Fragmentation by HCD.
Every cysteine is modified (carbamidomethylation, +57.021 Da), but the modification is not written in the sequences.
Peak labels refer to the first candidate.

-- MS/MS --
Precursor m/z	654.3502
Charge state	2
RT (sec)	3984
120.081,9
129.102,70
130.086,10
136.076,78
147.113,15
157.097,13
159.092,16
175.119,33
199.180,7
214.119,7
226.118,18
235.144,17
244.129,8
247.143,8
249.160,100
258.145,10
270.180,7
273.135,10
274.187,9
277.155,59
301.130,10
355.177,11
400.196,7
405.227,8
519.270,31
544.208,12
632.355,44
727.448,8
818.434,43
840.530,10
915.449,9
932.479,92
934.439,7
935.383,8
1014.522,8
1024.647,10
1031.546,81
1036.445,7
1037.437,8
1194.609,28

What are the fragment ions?
y1 (175.119); y2 (274.187); y3 (405.227); y4 (519.270); y5 (632.355); y6 (818.434); y7 (932.479); y8 (1031.546); y9 (1194.609); b2 (277.155); y7-NH3 (915.449); y8-NH3 (1014.522); a2 (249.160); internal VN (214.119); internal NW-CO (273.135); internal NW (301.130); internal VNW (400.196); imm. Y (136.076); imm. W (159.092)

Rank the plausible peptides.
IYVNWLNMVR
ID confidence: 0.99